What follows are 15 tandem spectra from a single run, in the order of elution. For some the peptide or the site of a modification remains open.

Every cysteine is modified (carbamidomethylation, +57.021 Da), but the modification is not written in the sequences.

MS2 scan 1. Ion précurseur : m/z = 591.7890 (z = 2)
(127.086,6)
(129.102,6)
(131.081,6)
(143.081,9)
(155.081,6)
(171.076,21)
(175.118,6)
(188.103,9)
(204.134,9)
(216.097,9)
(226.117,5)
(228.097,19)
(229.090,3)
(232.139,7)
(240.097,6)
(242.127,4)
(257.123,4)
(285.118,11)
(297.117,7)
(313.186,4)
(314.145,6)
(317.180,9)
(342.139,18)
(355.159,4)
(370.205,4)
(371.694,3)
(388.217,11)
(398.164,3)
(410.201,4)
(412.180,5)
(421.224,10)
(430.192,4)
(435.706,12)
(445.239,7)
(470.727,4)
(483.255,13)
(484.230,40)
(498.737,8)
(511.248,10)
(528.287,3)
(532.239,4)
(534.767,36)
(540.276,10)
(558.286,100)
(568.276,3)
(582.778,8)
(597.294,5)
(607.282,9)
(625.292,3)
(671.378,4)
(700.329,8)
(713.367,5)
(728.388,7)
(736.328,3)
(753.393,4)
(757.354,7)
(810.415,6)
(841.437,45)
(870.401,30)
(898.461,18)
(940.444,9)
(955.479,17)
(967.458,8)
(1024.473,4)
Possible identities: {"GGP(+15.99)GGP(+15.99)GLP(+15.99)GP(+15.99)AGK": "fair, 75%"}
Precursor neutral mass: 1181.563 Da
Peaks accounted for: y1-H2O at 129.10 | internal-GP(+15.99)-CO at 143.08 | internal-GP(+15.99) at 171.08 | y2 at 204.13 | b3 at 228.10 | a4 at 257.12 | b4 at 285.12 | a5 at 314.15 | b5 at 342.14 | internal-P(+15.99)GP(+15.99)A at 355.16 | y4-H2O at 370.21 | y4 at 388.22 | internal-P(+15.99)GGP(+15.99)G at 398.16 | internal-P(+15.99)GP(+15.99)AG at 412.18 | y9++ at 421.22 | y5 at 445.24 | internal-P(+15.99)GGP(+15.99)GL at 511.25 | y12++ at 534.77 | y6 at 558.29 | precursor-H2O++ at 582.78 | a8 at 597.29 | b8-H2O at 607.28 | b8 at 625.29 | y8 at 728.39 | y9 at 841.44 | y10 at 898.46 | y11 at 955.48

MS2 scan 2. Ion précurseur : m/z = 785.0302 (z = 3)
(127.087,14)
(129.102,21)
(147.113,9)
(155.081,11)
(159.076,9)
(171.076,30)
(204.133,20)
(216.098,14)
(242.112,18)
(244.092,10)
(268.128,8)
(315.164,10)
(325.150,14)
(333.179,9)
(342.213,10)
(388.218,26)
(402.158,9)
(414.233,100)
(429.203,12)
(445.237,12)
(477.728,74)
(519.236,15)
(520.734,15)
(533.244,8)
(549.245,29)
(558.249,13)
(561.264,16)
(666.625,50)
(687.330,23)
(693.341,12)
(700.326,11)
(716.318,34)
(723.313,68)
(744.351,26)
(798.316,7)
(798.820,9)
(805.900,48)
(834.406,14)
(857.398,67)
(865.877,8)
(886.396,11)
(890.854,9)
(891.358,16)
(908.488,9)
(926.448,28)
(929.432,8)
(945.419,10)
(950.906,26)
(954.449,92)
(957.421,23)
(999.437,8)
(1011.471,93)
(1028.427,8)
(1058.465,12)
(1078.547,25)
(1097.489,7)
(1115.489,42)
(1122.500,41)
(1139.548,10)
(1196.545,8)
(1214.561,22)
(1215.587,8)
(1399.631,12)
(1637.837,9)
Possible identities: {"GDTGAKGEP(+15.99)GATGVQGPP(+15.99)GPAGEEGK": "fair, 70%"}
Precursor neutral mass: 2352.069 Da
Peaks accounted for: internal-GP-CO at 127.09 | y1-H2O at 129.10 | y1 at 147.11 | internal-GP at 155.08 | internal-TG at 159.08 | internal-P(+15.99)G at 171.08 | y2 at 204.13 | internal-P(+15.99)GA at 242.11 | internal-GPP(+15.99) at 268.13 | y3-H2O at 315.16 | internal-GPP(+15.99)G at 325.15 | y3 at 333.18 | b5 at 402.16 | y9++ at 429.20 | y10++ at 477.73 | y5 at 519.24 | b12-H2O++ at 520.73 | b13-H2O++ at 549.25 | b13++ at 558.25 | y12-H2O++ at 561.26 | y7 at 687.33 | b16++ at 700.33 | b8 at 716.32 | y8 at 744.35 | y9 at 857.40 | b10 at 886.40 | a11 at 929.43 | y10 at 954.45 | b11 at 957.42 | y11 at 1011.47 | b12 at 1058.47 | b13-H2O at 1097.49 | b13 at 1115.49 | y12-NH3 at 1122.50 | b14-H2O at 1196.55 | b14 at 1214.56 | b16 at 1399.63

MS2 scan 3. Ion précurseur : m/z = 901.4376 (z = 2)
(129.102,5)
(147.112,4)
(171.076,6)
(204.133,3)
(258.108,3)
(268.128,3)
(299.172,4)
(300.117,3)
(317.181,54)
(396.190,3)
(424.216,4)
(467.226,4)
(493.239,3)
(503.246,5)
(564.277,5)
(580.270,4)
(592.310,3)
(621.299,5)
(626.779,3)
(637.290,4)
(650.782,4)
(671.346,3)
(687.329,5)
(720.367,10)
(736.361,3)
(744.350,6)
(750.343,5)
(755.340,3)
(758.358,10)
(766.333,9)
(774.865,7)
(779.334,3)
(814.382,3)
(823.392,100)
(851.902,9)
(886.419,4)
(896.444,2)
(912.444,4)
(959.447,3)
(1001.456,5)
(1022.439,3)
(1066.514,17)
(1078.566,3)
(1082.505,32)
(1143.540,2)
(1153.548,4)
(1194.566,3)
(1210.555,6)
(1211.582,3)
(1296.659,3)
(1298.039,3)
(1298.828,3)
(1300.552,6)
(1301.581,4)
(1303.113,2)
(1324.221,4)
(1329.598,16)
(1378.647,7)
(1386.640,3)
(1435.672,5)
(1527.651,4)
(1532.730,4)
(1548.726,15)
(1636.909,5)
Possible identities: {"VGPP(+15.99)GPAGAP(+15.99)GPAGP(+15.99)AGEP(+15.99)GK": "fair, 75%"}
Precursor neutral mass: 1800.861 Da
Peaks accounted for: a2 at 129.10 | y1 at 147.11 | internal-P(+15.99)G at 171.08 | y2 at 204.13 | internal-AGE at 258.11 | internal-GPP(+15.99) at 268.13 | y3-H2O at 299.17 | internal-GEP(+15.99) at 300.12 | y3 at 317.18 | internal-P(+15.99)GPAG at 396.19 | b5 at 424.22 | internal-P(+15.99)GPAGA at 467.23 | internal-PP(+15.99)GPAG at 493.24 | y5 at 503.25 | b7 at 592.31 | y7 at 687.33 | b9 at 720.37 | y8 at 744.35 | y18++ at 774.87 | y19-H2O++ at 814.38 | y19++ at 823.39 | y20++ at 851.90 | y10 at 912.44 | y12 at 1082.51 | y13 at 1153.55 | y14 at 1210.56 | y16 at 1378.65 | y17 at 1435.67 | y18 at 1548.73

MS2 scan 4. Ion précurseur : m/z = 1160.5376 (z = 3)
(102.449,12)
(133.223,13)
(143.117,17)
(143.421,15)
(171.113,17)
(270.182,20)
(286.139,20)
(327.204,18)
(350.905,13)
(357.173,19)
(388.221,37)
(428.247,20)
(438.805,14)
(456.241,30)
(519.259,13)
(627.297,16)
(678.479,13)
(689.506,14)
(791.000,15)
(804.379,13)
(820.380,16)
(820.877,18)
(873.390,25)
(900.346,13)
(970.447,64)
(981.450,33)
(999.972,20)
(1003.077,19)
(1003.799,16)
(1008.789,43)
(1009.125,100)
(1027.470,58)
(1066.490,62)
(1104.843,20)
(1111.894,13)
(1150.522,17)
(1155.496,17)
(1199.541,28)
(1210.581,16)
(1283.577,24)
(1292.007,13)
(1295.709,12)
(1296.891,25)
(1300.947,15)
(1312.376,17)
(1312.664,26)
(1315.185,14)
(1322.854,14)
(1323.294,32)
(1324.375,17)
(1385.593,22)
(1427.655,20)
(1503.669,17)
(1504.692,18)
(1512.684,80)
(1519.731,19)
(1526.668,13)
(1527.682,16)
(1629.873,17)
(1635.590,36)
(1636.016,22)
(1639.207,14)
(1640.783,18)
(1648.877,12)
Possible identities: {"GLVGEP(+15.99)GP(+15.99)AGSKGESGNKGEP(+15.99)GSVGAQGPP(+15.99)GPSGEEGK": "speculative, 35%"}
Precursor neutral mass: 3478.591 Da
Peaks accounted for: a2 at 143.12 | b2 at 171.11 | b3 at 270.18 | internal-VGE at 286.14 | b4 at 327.20 | a5 at 428.25 | b5 at 456.24 | y18++ at 820.38 | y18++ iso1 at 820.88 | y9 at 873.39 | y10 at 970.45 | y11 at 1027.47 | y26++ at 1199.54 | y14 at 1283.58 | y31++ at 1427.66 | y33-H2O++ at 1503.67 | y33++ at 1512.68

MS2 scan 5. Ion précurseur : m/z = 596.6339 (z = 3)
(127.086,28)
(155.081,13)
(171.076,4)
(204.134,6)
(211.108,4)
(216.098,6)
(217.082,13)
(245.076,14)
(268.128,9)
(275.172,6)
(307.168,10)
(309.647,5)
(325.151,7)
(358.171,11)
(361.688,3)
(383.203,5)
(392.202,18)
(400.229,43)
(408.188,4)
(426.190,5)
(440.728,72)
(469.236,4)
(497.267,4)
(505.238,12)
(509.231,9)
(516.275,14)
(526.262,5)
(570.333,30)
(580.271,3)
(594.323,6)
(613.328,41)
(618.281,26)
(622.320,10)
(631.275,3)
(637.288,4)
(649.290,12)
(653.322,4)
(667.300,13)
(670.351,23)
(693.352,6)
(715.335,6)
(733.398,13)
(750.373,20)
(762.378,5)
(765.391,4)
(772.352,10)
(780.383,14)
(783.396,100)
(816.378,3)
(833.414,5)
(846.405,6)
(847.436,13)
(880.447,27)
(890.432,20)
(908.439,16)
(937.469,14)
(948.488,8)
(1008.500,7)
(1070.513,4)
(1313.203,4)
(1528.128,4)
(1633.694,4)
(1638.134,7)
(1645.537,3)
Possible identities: {"TGPP(+15.99)GPSGIAGPP(+15.99)GPP(+15.99)GAAGK": "fair, 70%"}
Precursor neutral mass: 1786.880 Da
Peaks accounted for: internal-GP-CO at 127.09 | internal-GP at 155.08 | internal-P(+15.99)G at 171.08 | y2 at 204.13 | internal-PP(+15.99) at 211.11 | internal-GPP(+15.99) at 268.13 | y3 at 275.17 | y7++ at 307.17 | internal-GPP(+15.99)G at 325.15 | y9++ at 392.20 | b5-H2O at 408.19 | b5 at 426.19 | y10++ at 440.73 | y11++ at 469.24 | b6-H2O at 505.24 | internal-PP(+15.99)GPSG at 509.23 | y6 at 516.28 | y7 at 613.33 | b8-H2O at 649.29 | y8-NH3 at 653.32 | b8 at 667.30 | y8 at 670.35 | b9-H2O at 762.38 | b9 at 780.38 | y9 at 783.40 | b10-H2O at 833.41 | y10 at 880.45 | b11-H2O at 890.43 | b11 at 908.44 | y11 at 937.47 | y12 at 1008.50

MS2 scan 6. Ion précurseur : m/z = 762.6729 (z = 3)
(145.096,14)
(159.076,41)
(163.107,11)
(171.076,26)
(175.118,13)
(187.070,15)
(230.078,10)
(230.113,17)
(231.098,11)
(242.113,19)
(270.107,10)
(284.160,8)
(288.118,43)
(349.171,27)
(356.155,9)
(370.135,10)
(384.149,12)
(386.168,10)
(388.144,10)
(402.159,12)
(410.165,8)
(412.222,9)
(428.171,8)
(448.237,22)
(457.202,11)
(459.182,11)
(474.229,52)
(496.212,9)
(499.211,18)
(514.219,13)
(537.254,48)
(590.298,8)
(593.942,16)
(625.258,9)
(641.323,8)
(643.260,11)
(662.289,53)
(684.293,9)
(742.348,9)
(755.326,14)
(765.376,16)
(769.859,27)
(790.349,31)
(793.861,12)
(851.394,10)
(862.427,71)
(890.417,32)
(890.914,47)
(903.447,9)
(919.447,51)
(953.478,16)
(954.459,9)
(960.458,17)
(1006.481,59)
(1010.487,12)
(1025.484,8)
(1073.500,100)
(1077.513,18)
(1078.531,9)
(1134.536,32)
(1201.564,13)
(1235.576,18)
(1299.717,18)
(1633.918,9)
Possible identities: {"GSP(+15.99)GP(+15.99)SGTP(+15.99)GDTGPP(+15.99)GLQGMP(+15.99)GER": "speculative, 15%", "GSP(+15.99)GPSGTP(+15.99)GDTGP(+15.99)P(+15.99)GLQGMP(+15.99)GER": "speculative, 15%"}
Precursor neutral mass: 2284.997 Da
Peaks accounted for, assuming the first: y1 at 175.12 | a3 at 230.11 | internal-P(+15.99)GL at 284.16 | b5-H2O at 410.17 | y4-NH3 at 457.20 | y4 at 474.23 | y10++ at 537.25 | y6 at 662.29 | y7 at 790.35 | y9 at 960.46 | y10 at 1073.50

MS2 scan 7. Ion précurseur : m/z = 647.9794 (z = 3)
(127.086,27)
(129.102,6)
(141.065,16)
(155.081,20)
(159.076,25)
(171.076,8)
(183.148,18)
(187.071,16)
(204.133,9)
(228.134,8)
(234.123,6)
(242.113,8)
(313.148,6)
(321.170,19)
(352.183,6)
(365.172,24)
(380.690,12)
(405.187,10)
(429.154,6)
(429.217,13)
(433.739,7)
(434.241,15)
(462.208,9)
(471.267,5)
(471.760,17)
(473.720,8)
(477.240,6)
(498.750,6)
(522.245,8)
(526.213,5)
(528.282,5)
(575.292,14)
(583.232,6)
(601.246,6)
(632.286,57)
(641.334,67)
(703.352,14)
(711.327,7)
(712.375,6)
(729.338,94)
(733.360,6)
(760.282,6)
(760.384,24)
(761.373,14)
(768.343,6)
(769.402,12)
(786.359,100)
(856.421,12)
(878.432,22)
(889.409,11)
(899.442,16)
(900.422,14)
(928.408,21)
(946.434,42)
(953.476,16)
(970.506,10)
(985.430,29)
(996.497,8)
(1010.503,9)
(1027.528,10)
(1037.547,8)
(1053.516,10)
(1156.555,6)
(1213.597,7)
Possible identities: {"GEP(+15.99)GPHGIQGPIGPP(+15.99)GEEGK": "speculative, 35%"}
Precursor neutral mass: 1940.916 Da
Peaks accounted for: internal-GP-CO at 127.09 | y1-H2O at 129.10 | internal-GP at 155.08 | a2 at 159.08 | internal-P(+15.99)G at 171.08 | b2 at 187.07 | y2 at 204.13 | y7++ at 365.17 | internal-P(+15.99)GPH at 405.19 | internal-P(+15.99)GPHG at 462.21 | b10++ at 473.72 | y10++ at 498.75 | b11++ at 522.25 | internal-PP(+15.99)GEE at 526.21 | internal-P(+15.99)GPHGI at 575.29 | internal-PP(+15.99)GEEG at 583.23 | y6 at 632.29 | y7-H2O at 711.33 | y7 at 729.34 | y8-H2O at 768.34 | y8 at 786.36 | y18++ at 878.43 | b9 at 889.41 | y9 at 899.44 | b10 at 946.43 | y10 at 996.50 | y11 at 1053.52 | b13 at 1213.60

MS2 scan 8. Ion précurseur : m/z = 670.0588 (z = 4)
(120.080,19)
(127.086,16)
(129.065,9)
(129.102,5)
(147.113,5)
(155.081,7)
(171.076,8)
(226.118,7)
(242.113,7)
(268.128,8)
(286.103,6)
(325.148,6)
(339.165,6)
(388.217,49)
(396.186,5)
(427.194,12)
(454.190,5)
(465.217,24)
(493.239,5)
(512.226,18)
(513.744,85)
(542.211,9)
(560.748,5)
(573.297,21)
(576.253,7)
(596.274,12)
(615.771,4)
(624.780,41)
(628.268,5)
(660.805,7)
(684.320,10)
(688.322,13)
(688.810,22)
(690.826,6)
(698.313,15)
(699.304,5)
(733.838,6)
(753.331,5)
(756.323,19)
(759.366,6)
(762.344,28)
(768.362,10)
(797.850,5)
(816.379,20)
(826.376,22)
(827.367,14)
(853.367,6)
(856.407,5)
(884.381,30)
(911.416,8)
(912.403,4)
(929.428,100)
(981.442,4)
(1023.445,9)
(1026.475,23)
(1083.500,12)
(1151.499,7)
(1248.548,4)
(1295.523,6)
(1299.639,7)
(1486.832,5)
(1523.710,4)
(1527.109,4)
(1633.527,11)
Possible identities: {"GAP(+15.99)GDRGEAGPP(+15.99)GPAGFAGPP(+15.99)GADGQP(+15.99)GAK": "fair, 65%"}
Precursor neutral mass: 2676.206 Da
Peaks accounted for: Imm-F at 120.08 | internal-GP-CO at 127.09 | b2 at 129.07 | y1-H2O at 129.10 | y1 at 147.11 | internal-GP at 155.08 | internal-P(+15.99)G at 171.08 | internal-AGP at 226.12 | b3 at 242.11 | internal-GPP(+15.99) at 268.13 | internal-P(+15.99)GD at 286.10 | internal-GPP(+15.99)G at 325.15 | internal-AGPP(+15.99) at 339.17 | y4 at 388.22 | internal-P(+15.99)GPAG at 396.19 | internal-PP(+15.99)GAD at 454.19 | y10++ at 465.22 | internal-PP(+15.99)GPAG at 493.24 | y11++ at 513.74 | y6 at 573.30 | b13++ at 576.25 | b14-H2O++ at 615.77 | b14++ at 624.78 | internal-P(+15.99)GDRGE at 628.27 | y7 at 688.32 | b16++ at 688.81 | b17-H2O++ at 753.33 | b8 at 756.32 | y8 at 759.37 | b17++ at 762.34 | y9 at 816.38 | b19++ at 826.38 | b9 at 827.37 | b10 at 884.38 | y10-H2O at 911.42 | y10-NH3 at 912.40 | y10 at 929.43 | b11 at 981.44 | y11 at 1026.48 | y12 at 1083.50 | b13 at 1151.50 | b14 at 1248.55

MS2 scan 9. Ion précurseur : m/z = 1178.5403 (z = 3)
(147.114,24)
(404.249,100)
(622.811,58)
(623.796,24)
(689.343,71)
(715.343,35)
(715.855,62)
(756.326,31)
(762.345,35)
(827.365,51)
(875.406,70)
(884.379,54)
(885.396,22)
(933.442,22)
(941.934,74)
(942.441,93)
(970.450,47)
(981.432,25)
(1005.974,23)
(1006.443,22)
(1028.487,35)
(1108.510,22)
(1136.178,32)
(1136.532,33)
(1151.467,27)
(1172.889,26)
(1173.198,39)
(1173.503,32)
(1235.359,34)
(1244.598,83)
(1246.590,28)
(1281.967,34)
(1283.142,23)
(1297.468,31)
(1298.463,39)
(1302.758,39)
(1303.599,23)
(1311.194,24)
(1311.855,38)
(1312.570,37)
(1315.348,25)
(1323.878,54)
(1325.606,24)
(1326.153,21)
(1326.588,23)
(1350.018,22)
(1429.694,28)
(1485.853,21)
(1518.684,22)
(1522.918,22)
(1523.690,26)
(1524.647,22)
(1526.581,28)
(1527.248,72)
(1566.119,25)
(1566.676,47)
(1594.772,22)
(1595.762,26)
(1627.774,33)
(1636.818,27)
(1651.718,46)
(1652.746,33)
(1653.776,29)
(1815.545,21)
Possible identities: {"GAP(+15.99)GDRGEAGPP(+15.99)GPAGFAGPP(+15.99)GADGQP(+15.99)GAKGEP(+15.99)GDTGVK": "speculative, 35%"}
Precursor neutral mass: 3532.599 Da
Peaks accounted for: y1 at 147.11 | y4 at 404.25 | y13++ at 622.81 | y7 at 689.34 | y15++ at 715.34 | b8 at 756.33 | b17++ at 762.35 | b9 at 827.37 | y9 at 875.41 | b10 at 884.38 | y20-NH3++ at 933.44 | y20++ at 941.93 | y20++ iso1 at 942.44 | y21++ at 970.45 | b11 at 981.43 | y22++ at 1005.97 | precursor-NH3+++ at 1172.89 | y13 at 1244.60 | y29++ at 1325.61 | y15 at 1429.69 | b17 at 1523.69 | b19 at 1651.72

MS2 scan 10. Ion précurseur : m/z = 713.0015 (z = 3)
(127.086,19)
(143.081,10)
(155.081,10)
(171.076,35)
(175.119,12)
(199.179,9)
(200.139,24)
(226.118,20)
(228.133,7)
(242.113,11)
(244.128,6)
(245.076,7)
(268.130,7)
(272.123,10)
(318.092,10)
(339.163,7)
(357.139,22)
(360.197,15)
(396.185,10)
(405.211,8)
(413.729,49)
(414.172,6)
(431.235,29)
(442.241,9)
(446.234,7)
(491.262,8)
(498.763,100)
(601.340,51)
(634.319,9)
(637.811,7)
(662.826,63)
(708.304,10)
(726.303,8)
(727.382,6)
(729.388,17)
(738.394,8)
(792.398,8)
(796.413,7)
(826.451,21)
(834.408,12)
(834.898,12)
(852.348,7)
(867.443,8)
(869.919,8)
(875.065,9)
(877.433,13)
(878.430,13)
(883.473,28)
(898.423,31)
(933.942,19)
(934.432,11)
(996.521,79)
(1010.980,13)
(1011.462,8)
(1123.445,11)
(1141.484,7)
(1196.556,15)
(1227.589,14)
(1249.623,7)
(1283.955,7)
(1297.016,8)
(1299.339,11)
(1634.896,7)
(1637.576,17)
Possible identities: {"GSP(+15.99)GADGPAGSP(+15.99)GTP(+15.99)GPQGIAGQR": "speculative, 35%", "GSPGADGP(+15.99)AGSP(+15.99)GTP(+15.99)GPQGIAGQR": "speculative, 5%"}
Precursor neutral mass: 2135.983 Da
Peaks accounted for, assuming the first: internal-GP-CO at 127.09 | internal-P(+15.99)G-CO at 143.08 | internal-GP at 155.08 | internal-P(+15.99)G at 171.08 | y1 at 175.12 | internal-PQ at 226.12 | internal-P(+15.99)GA at 242.11 | internal-P(+15.99)GP at 268.13 | internal-P(+15.99)GT at 272.12 | internal-P(+15.99)GAD at 357.14 | y3 at 360.20 | internal-P(+15.99)GPQ at 396.19 | y8-NH3++ at 405.21 | y8++ at 413.73 | y4 at 431.24 | y9++ at 442.24 | y10++ at 498.76 | y6 at 601.34 | y13++ at 634.32 | b9 at 726.30 | y8 at 826.45 | b11-H2O at 852.35 | y9 at 883.47 | y10 at 996.52 | y13-H2O at 1249.62

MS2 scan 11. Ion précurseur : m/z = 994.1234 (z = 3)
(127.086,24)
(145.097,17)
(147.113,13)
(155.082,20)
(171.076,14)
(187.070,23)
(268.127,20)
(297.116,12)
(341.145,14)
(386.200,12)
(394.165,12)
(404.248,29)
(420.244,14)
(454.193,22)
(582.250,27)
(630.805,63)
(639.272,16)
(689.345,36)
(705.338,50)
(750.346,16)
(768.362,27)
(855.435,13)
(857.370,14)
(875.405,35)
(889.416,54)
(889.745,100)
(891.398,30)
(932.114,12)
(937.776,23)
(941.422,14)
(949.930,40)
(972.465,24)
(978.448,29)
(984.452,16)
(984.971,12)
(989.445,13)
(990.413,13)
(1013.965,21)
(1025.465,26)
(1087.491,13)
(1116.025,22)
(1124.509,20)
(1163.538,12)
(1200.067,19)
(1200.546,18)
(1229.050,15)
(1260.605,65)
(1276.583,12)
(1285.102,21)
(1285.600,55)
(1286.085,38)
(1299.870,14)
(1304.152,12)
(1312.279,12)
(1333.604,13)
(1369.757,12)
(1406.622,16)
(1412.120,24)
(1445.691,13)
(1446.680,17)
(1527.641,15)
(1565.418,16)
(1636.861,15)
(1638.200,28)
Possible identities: {"GEAGPP(+15.99)GPAGFAGP(+15.99)P(+15.99)GADGQP(+15.99)GAKGEP(+15.99)GDTGVK": "tentative, 40%"}
Precursor neutral mass: 2979.348 Da
Peaks accounted for: y1 at 147.11 | b2 at 187.07 | internal-GPP(+15.99) at 268.13 | b4-H2O at 297.12 | internal-GP(+15.99)P(+15.99)G at 341.15 | internal-AKGE at 386.20 | b5-H2O at 394.17 | y4 at 404.25 | b7 at 582.25 | y7 at 689.35 | b9 at 750.35 | y9 at 875.41 | y20-NH3++ at 941.42 | y20++ at 949.93 | y21++ at 978.45 | y22++ at 1013.97 | b12 at 1025.47 | y23++ at 1087.49 | y24++ at 1116.03 | y26++ at 1200.07 | y28-NH3++ at 1276.58 | y28++ at 1285.10 | y28++ iso1 at 1285.60 | y29++ at 1333.60

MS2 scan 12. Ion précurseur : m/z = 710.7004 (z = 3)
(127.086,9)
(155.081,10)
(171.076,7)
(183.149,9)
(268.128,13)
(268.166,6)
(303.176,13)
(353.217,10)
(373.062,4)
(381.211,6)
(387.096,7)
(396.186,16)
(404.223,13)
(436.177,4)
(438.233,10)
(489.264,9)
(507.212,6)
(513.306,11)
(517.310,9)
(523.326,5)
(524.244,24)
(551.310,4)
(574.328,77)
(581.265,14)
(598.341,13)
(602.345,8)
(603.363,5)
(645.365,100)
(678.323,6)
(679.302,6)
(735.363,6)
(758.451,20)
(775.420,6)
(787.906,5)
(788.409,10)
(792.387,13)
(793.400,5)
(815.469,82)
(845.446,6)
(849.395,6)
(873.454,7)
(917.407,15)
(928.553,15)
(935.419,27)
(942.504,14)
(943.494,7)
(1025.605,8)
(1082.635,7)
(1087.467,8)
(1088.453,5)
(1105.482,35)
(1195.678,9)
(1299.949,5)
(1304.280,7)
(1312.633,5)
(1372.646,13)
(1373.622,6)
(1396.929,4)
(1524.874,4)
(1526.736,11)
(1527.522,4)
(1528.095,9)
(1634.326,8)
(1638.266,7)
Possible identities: {"GPP(+15.99)GAQGPP(+15.99)GSP(+15.99)GPLGIAGLTGAR": "fair, 65%"}
Precursor neutral mass: 2129.079 Da
Peaks accounted for: a2 at 127.09 | b2 at 155.08 | internal-P(+15.99)G at 171.08 | b3 at 268.13 | internal-GPL at 268.17 | y3 at 303.18 | internal-P(+15.99)GPL at 381.21 | b5 at 396.19 | y4 at 404.22 | internal-P(+15.99)GPLG at 438.23 | b6-NH3 at 507.21 | y11++ at 513.31 | y5 at 517.31 | b6 at 524.24 | y6 at 574.33 | b7 at 581.27 | y13++ at 598.34 | y7 at 645.37 | b8 at 678.32 | y8 at 758.45 | y17++ at 775.42 | y9 at 815.47 | b11-H2O at 917.41 | y10 at 928.55 | b11 at 935.42 | y11 at 1025.61 | y12 at 1082.64 | b13-H2O at 1087.47 | b13-NH3 at 1088.45 | b13 at 1105.48 | y13 at 1195.68 | b16 at 1372.65

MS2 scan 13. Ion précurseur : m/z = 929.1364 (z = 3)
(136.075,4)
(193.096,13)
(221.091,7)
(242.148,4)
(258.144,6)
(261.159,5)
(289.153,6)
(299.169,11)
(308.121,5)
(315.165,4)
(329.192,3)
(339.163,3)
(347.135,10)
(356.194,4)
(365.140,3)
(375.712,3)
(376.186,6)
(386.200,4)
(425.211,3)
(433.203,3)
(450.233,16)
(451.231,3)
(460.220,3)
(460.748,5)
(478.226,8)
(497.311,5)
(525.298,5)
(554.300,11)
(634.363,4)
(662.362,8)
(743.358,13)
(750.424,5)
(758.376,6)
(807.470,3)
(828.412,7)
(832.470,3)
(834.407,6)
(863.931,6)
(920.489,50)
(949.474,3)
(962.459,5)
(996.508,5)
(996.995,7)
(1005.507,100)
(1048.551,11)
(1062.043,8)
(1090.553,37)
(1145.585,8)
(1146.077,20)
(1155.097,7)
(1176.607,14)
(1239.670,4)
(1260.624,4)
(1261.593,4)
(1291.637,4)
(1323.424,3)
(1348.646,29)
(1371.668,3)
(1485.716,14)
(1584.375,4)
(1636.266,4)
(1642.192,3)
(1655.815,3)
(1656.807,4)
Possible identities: {"GYSGLQGLP(+15.99)GLAGLHGDQGAP(+15.99)GPVGPAGPR": "fair, 70%"}
Precursor neutral mass: 2784.387 Da
Peaks accounted for: Imm-Y at 136.08 | a2 at 193.10 | b2 at 221.09 | internal-LQ at 242.15 | internal-SGL at 258.14 | internal-GLQ at 299.17 | b3 at 308.12 | y3 at 329.19 | internal-AP(+15.99)GP at 339.16 | b4-H2O at 347.14 | b4 at 365.14 | y8++ at 375.71 | internal-SGLQ at 386.20 | a5 at 450.23 | b5-H2O at 460.22 | y10++ at 460.75 | b5 at 478.23 | internal-P(+15.99)GLAGL at 525.30 | y6 at 554.30 | y16++ at 743.36 | y8 at 750.42 | b8-H2O at 758.38 | y18++ at 828.41 | y19++ at 863.93 | y10 at 920.49 | y22-H2O++ at 996.51 | y22-NH3++ at 997.00 | y22++ at 1005.51 | y12 at 1048.55 | y23++ at 1062.04 | y24++ at 1090.55 | y25-H2O++ at 1145.59 | y25-NH3++ at 1146.08 | y13 at 1176.61 | y14 at 1291.64 | y15 at 1348.65 | y16 at 1485.72 | y18 at 1655.82 | y18 iso1 at 1656.81

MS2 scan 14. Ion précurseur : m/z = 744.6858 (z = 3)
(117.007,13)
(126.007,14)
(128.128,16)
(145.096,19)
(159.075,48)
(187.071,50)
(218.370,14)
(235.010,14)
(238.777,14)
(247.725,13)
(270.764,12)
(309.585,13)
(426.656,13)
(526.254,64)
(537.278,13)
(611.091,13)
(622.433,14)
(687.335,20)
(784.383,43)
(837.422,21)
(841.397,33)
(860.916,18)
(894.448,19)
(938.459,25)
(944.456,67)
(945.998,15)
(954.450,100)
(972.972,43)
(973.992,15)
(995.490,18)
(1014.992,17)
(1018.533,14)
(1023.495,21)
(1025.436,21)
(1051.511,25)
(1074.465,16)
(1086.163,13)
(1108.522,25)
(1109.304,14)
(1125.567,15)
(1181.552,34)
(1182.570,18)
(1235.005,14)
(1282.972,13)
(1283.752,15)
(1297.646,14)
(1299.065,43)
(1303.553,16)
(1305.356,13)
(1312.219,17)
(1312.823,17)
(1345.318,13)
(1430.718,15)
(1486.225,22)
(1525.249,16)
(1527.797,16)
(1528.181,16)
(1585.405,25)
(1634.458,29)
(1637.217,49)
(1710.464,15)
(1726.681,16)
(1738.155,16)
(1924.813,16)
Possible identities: {"GETGPAGRP(+15.99)GEVGPP(+15.99)GPP(+15.99)GP(+15.99)AGEK": "speculative, 35%"}
Precursor neutral mass: 2231.036 Da
Peaks accounted for: a2 at 159.08 | b2 at 187.07 | y11++ at 526.25 | y7 at 687.34 | y8 at 784.38 | y9 at 841.40 | y20++ at 944.46 | y10 at 954.45 | y21++ at 972.97 | y22-NH3++ at 1014.99 | y22++ at 1023.50 | y11 at 1051.51 | y12 at 1108.52 | b13 at 1181.55

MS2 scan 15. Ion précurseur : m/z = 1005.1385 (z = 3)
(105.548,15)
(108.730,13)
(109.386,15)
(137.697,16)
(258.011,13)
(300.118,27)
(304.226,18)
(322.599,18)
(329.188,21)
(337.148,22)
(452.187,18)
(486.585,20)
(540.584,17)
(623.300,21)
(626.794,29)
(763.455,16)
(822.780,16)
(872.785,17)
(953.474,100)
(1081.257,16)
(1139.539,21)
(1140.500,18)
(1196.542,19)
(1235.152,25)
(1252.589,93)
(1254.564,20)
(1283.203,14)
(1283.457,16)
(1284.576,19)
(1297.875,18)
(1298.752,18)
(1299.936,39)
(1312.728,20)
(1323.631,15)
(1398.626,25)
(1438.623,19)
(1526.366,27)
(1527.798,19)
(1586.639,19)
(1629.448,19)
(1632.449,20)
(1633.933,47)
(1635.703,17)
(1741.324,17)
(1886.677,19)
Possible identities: {"GPP(+15.99)GAVGAP(+15.99)GPQGFQGPAGEP(+15.99)GEP(+15.99)GQTGPAGPR": "speculative, 30%"}
Precursor neutral mass: 3012.394 Da
Peaks accounted for: internal-GEP(+15.99) at 300.12 | y3 at 329.19 | b8 at 623.30 | y13++ at 626.79 | y10 at 953.47 | y12 at 1139.54 | y13 at 1252.59 | y15 at 1438.62

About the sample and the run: Cleavage enzyme: trypsin. The instrument used was LTQ Orbitrap Velos.